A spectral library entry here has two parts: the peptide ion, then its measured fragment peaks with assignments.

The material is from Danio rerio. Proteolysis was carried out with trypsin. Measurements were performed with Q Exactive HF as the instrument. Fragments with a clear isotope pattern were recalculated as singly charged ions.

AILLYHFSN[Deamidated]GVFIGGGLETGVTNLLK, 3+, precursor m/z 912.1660
204.135 2;
212.104 2;
213.160 2;
215.139 3 <int LE-CO>;
216.097 2 <int TN>;
218.151 2;
226.119 6;
227.103 2;
228.135 5 <int NL>;
230.113 5;
233.165 7 <int FI-CO>;
242.149 2;
243.135 4 <int LE>;
257.161 7;
260.198 7 <y2>;
261.161 4 <int FI>;
272.171 7;
280.165 4;
283.140 6;
285.157 7 <int IGGG>;
296.878 2;
298.212 7 <b3>;
299.173 3;
313.992 2;
329.184 2 <int TNL>;
386.209 3;
414.194 2;
487.324 6 <y4>;
515.258 2;
588.371 25 <y5>;
591.286 3;
674.369 3;
682.347 2 <b12++>;
711.410 3 <b6>;
714.326 2;
714.946 3;
727.399 3;
744.470 22 <y7>;
745.458 5;
779.374 4;
790.358 3;
802.355 5;
803.354 9;
845.512 51 <y8>;
858.477 17 <b7>;
877.447 3;
881.453 3;
945.508 11 <b8>;
954.432 3;
974.568 48 <y9>;
976.399 3;
984.536 6;
1032.502 5;
1044.521 3;
1060.535 5 <b9>;
1066.490 3;
1074.485 5;
1087.630 5 <y10>;
1099.552 10 <b10-H2O>;
1103.567 3;
1117.567 25 <b10>;
1144.654 15 <y11>;
1170.601 3;
1179.585 11;
1183.651 3 <y12-H2O>;
1198.629 3 <b11-H2O>;
1201.681 25 <y12>;
1203.664 3;
1216.638 71 <b11>;
1218.626 7;
1241.690 3 <y13-NH3>;
1255.105 3;
1258.706 100 <y13>;
1277.627 5;
1328.625 5;
1329.155 6;
1335.702 3 <a12>;
1363.699 97 <b12>;
1371.774 6 <y14>;
1476.777 19 <b13>;
1519.842 3;
1533.819 5 <b14>;
1647.863 3 <b16>;
1648.886 3;
2480.999 3
Conf.: high, 99%

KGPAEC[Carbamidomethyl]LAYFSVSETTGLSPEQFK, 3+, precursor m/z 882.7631
185.093 4;
185.128 5;
185.165 3;
187.108 4;
201.124 7;
203.085 3;
213.160 4;
215.139 5;
217.377 4;
226.119 5 <int GPA>;
229.118 3;
235.109 3;
258.145 7 <int GLS>;
260.197 3;
270.147 3;
270.180 5;
280.112 6;
294.182 4 <y2>;
298.138 3 <int PAE>;
300.155 13;
339.203 3;
355.160 5 <int PEQ>;
380.159 5;
551.278 4 <y4>;
589.269 3;
590.298 3;
600.254 3;
611.320 5;
612.789 5 <b11++>;
613.282 3;
648.335 31 <y5>;
653.319 2 <b12-H2O++>;
662.322 3 <b12++>;
680.341 2;
706.331 2;
717.359 5 <y6-H2O>;
734.346 3;
735.369 32 <y6>;
743.349 2;
752.362 2;
774.397 4;
776.418 3;
794.369 5;
795.380 6;
796.370 5;
798.444 5;
805.364 3;
827.417 27 <b8>;
828.400 6;
848.448 5 <y7>;
866.417 4;
875.430 3;
885.404 3;
889.447 5;
894.433 5;
896.435 3;
905.470 31 <y8>;
948.447 5;
959.490 3;
990.467 21 <b9>;
1006.516 13 <y9>;
1035.516 2;
1040.492 2;
1041.512 11;
1043.502 3;
1047.501 3;
1072.551 7;
1083.514 3;
1093.541 11;
1096.545 2;
1107.552 8 <y10>;
1108.578 4;
1128.529 4;
1134.057 4;
1137.543 16 <b10>;
1175.580 24;
1180.560 11;
1182.600 2;
1206.557 5 <b11-H2O>;
1206.567 5;
1224.570 13 <b11>;
1233.598 4;
1236.604 9 <y11>;
1240.585 5;
1242.582 7;
1244.574 7;
1251.623 3;
1279.629 5;
1305.638 5 <b12-H2O>;
1306.620 3 <b12-NH3>;
1323.647 17 <b12>;
1327.623 5;
1366.618 10;
1367.653 8;
1380.620 3;
1465.687 5;
1545.828 5;
1747.886 11;
2180.759 2;
2647.389 100
Conf.: high, 99%

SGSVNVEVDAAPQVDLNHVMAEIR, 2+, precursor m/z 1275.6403
175.119 4 <y1>;
201.124 2;
204.087 3;
214.120 3 <int VN>;
215.017 1;
288.203 4 <y2>;
346.178 4;
403.197 3;
427.192 3 <b5-H2O>;
428.180 3 <b5-NH3>;
440.214 1 <int PQVD>;
488.284 4 <y4>;
499.251 1;
516.279 2 <a6>;
526.261 2 <b6-H2O>;
527.250 3 <b6-NH3>;
544.271 9 <b6>;
619.328 8 <y5>;
655.306 4 <b7-H2O>;
657.298 1;
673.314 4 <b7>;
699.325 2;
718.396 3 <y6>;
737.372 5;
744.374 2;
754.364 2 <b8-H2O>;
755.381 2;
761.396 2 <y13++>;
772.385 2 <b8>;
808.399 2;
855.451 2 <y7>;
879.440 3;
887.406 3 <b9>;
958.455 3 <b10>;
969.495 3 <y8>;
1011.472 3 <b11-H2O>;
1029.481 4 <b11>;
1030.500 3;
1037.526 3;
1082.572 11 <y9>;
1168.564 2;
1197.624 8 <y10>;
1198.610 3;
1267.614 4;
1296.661 4 <y11>;
1297.647 3;
1305.606 2;
1306.636 3;
1504.741 3 <y13-NH3>;
1521.787 100 <y13>;
1523.766 11;
1536.680 1;
1592.824 21 <y14>;
1594.783 2;
1663.852 9 <y15>;
1701.739 4;
1778.898 24 <y16>;
1780.869 2;
1816.802 4;
1832.826 3;
1877.941 10 <y17>;
1879.912 2;
1932.931 2;
1945.883 2;
2000.937 2;
2007.002 8 <y18>;
2016.918 3;
2414.632 2;
2550.265 58 <parent>
Conf.: high, 99%

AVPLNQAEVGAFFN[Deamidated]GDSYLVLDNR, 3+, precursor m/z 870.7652
183.150 4;
201.124 2;
211.144 3;
215.138 1;
215.628 1;
215.654 2;
217.097 3;
230.113 2;
267.150 3;
268.164 2 <b3>;
272.135 2 <y2-NH3>;
272.168 1;
276.065 3;
276.134 2 <int GAF>;
288.082 2 <int N[Deamidated]GD>;
289.162 22 <y2>;
325.188 4 <int PLN>;
357.101 2;
375.114 2 <int N[Deamidated]GDS>;
375.235 6;
379.659 2;
404.189 8 <y3>;
435.151 4 <int FN[Deamidated]GD>;
436.223 1;
453.246 5 <int PLNQ>;
517.274 23 <y4>;
522.185 2;
524.281 4 <int PLNQA>;
531.328 4;
597.196 2;
598.317 2;
602.360 1;
616.344 19 <y5>;
623.353 2 <b6>;
636.302 3;
653.327 10 <int PLNQAE>;
659.241 5;
699.417 12;
720.394 1;
724.377 2;
729.427 18 <y6>;
735.369 4;
752.396 8;
758.311 17;
773.443 3;
779.443 1;
792.387 2;
796.469 100;
806.409 2 <b8-NH3>;
809.420 7;
823.438 4 <b8>;
861.968 1;
862.460 2;
863.423 5;
880.453 11;
886.516 2;
892.491 11 <y7>;
905.364 6;
905.374 2;
911.493 8;
951.492 1;
974.403 21;
979.523 20 <b10>;
981.510 2;
992.410 13;
1000.555 2;
1001.566 2;
1011.506 1;
1027.518 7;
1033.528 2 <b11-NH3>;
1050.557 8 <b11>;
1071.521 11;
1077.496 2;
1087.483 13;
1088.499 4;
1094.551 10 <y9>;
1098.536 2;
1105.502 7;
1114.645 1;
1151.572 9 <y10>;
1190.574 1;
1197.614 2;
1218.578 11;
1234.589 6;
1248.588 6 <y11-H2O>;
1266.597 48 <y11>;
1284.706 5;
1286.682 2;
1291.616 14;
1319.639 2;
1376.647 6;
1392.666 5;
1395.641 3;
1413.667 28 <y12>;
1495.864 7;
1560.735 2 <y13>;
1561.716 2;
1740.935 17;
1814.794 2;
1815.760 1
Conf.: fairly high, 90%
Other contenders: AVPLNQEAVGAFFN[Deamidated]GDSYLVLDNR (very low, 5%)